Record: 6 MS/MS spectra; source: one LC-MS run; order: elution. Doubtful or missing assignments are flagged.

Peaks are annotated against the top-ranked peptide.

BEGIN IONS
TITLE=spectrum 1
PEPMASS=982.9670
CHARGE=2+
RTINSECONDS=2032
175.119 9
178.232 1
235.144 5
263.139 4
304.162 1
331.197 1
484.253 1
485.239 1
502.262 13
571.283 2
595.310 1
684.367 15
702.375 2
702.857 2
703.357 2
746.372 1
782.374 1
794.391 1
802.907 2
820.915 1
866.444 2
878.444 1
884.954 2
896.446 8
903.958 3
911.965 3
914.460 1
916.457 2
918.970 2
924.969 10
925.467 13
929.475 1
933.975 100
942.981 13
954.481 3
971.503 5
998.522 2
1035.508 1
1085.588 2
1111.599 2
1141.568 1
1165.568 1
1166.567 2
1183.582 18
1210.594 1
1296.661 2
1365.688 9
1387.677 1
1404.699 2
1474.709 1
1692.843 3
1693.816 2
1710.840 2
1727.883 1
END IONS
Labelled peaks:
175.119,y(1) +R
304.162,y(2) +E
502.262,y(4) +PT
263.139,b(2) +YV
971.503,b(8)
1183.582,b(10) +PD
1296.661,b(11) +I
484.253,y(4)-H2O
485.239,y(4)-NH3
571.283,y(5)-H3PO4
684.367,y(6)-H3PO4
896.446,y(8)-H3PO4
595.310,y(10)-H3PO4++
1404.699,y(12)-H3PO4
702.857,y(12)-H3PO4++
746.372,y(13)-H3PO4++
802.907,y(14)-H3PO4++
954.481,b(8)-NH3
1165.568,b(10)-H2O
1166.567,b(10)-NH3
1365.688,b(12)-H3PO4
1692.843,b(15)-H3PO4
235.144,a(2)
933.975,precursor-H3PO4++
703.357,y(12)-H3PO4++ isotope
Assignment: YVLSSQHRPDIS[Phospho]PTER
Match confidence: 99%

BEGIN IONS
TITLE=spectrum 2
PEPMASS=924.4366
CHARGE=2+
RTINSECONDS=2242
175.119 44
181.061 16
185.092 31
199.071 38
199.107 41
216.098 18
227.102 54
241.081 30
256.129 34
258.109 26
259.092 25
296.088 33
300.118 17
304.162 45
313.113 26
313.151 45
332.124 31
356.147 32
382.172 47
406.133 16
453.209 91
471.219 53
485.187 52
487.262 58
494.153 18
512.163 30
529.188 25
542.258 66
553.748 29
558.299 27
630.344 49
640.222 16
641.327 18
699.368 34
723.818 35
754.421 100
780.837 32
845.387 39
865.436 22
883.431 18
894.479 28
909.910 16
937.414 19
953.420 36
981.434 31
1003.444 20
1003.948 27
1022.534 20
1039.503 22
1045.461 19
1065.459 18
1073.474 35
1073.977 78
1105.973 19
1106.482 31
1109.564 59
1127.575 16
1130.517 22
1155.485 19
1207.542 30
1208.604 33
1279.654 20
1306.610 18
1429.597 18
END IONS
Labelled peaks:
175.119,y(1) +R
487.262,y(5)
558.299,y(6) +A
754.421,y(8) +PV
1207.542,y(13)
1306.610,y(14) +V
185.092,b(2) +[Acetyl]-AA
256.129,b(3) +A
313.151,b(4) +G
471.219,b(6) +SA
542.258,b(7) +A
641.327,b(8) +V
894.479,y(10)-H3PO4
1022.534,y(12)-H3PO4
1109.564,y(13)-H3PO4
382.172,b(5)-H2O
453.209,b(6)-H2O
216.098,AGS internal
Assignment: [Acetyl]-AAAGSAAVSGAGT[Phospho]PVAGPTGR
Match confidence: 98%

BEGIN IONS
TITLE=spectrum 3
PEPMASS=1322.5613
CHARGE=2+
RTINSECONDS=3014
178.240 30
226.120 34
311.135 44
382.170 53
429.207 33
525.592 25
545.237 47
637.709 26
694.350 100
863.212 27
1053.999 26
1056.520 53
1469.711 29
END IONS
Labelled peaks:
429.207,y(4)
694.350,y(7) +PPA
1056.520,y(10) +PQH
1469.711,y(14)
311.135,b(3) +[Gln->pyro-Glu]-QQA
382.170,b(4) +A
545.237,b(5) +Y
226.120,PQ internal
Assignment: [Gln->pyro-Glu]-QQAAYYAQTS[Phospho]PQGMPQHPPAPQGQ
Match confidence: 75%
Not ruled out: [Gln->pyro-Glu]-QQAAYYAQT[Phospho]SPQGMPQHPPAPQGQ (confidence 5%); [Gln->pyro-Glu]-QQAAYY[Phospho]AQTSPQGMPQHPPAPQGQ (confidence 5%)

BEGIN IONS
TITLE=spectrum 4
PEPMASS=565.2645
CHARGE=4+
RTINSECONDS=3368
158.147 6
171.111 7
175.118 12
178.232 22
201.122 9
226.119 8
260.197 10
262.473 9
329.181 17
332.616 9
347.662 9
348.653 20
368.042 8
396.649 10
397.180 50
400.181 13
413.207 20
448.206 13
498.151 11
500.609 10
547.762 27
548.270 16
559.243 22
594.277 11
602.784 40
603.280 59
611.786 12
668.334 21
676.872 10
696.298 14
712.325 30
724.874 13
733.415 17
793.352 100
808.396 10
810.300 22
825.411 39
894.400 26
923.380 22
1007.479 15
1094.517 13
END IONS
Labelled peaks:
175.118,y(1) +R
559.243,y(4) +SC[Carbamidomethyl]H
696.298,y(5) +H
348.653,y(5)++
793.352,y(6) +P
397.180,y(6)++
894.400,y(7) +T
1007.479,y(8) +L
1094.517,y(9) +S
547.762,y(9)++
611.786,y(10)++ +Q
668.334,y(11)++ +I
724.874,y(12)++ +L
498.151,b(4)
810.300,b(7) +PSQ
923.380,b(8) +L
602.784,y(10)-H2O++
603.280,y(10)-NH3++
400.181,b(4)-H3PO4
332.616,b(6)-H2O++
712.325,b(7)-H3PO4
396.649,b(7)-H2O++
825.411,b(8)-H3PO4
413.207,b(8)-H3PO4++
201.122,SL internal
329.181,SQL internal
Assignment: SKS[Phospho]DPSQLIQSLTPHSC[Carbamidomethyl]HR
Match confidence: 50%
Not ruled out: S[Phospho]KSDPSQLIQSLTPHSC[Carbamidomethyl]HR (confidence 45%)

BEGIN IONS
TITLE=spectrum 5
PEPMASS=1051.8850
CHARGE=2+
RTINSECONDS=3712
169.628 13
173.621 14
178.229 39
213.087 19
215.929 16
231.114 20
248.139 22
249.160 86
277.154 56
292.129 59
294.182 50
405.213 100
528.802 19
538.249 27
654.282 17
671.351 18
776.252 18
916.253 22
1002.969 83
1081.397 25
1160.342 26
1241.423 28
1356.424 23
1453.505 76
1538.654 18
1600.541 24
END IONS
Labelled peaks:
294.182,y(2) +FK
538.249,y(4) +ED
776.252,y(12)++
277.154,b(2) +IY
405.213,b(3) +Q
1081.397,y(9)-H3PO4
1241.423,y(10)-H3PO4
1453.505,y(12)-H3PO4
249.160,a(2)
213.087,PD internal
292.129,YQ internal
Assignment: IYQFPDC[Carbamidomethyl]DS[Phospho]DEDEDFK
Match confidence: 90%

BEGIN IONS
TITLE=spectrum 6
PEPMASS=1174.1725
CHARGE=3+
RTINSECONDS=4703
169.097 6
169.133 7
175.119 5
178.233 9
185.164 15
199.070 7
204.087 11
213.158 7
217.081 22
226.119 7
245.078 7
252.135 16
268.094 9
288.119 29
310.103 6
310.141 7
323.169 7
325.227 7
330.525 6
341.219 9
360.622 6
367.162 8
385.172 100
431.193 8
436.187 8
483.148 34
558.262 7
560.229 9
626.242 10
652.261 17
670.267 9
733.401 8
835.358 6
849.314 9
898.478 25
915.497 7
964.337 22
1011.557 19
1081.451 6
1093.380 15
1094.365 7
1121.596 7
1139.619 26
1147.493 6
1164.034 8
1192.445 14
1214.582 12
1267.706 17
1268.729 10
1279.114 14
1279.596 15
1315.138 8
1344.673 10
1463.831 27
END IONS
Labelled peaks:
483.148,y(4)
213.158,b(2) +VI
341.219,b(3) +Q
898.478,b(8)
1011.557,b(9) +L
1139.619,b(10) +Q
1267.706,b(11) +K
1463.831,b(13) +PV
217.081,y(2)-H3PO4
288.119,y(3)-H3PO4
385.172,y(4)-H3PO4
733.401,b(7)-H2O
1121.596,b(10)-H2O
185.164,a(2)
169.097,PA internal
245.078,ED internal
431.193,PGFE internal
Assignment: VIQATTHFLQKPVPGFEEC[Carbamidomethyl]EDEVT[Phospho]SDPAT[Phospho]D
Match confidence: 50%
Not ruled out: VIQATTHFLQKPVPGFEEC[Carbamidomethyl]EDEVTS[Phospho]DPAT[Phospho]D (confidence 40%)

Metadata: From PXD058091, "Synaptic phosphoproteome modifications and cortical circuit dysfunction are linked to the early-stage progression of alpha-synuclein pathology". The sample originates from Mus musculus. The sample: strain: C57; material: sensorimotor cortex homogenate; treatment: alpha-synuclein preformed fibrils; time: 3 months post-injection; extract: phosphopeptide enrichment (PolyMAC). Digestion was done with trypsin. The spectra come from Orbitrap Fusion Lumos, and fragmentation was by HCD.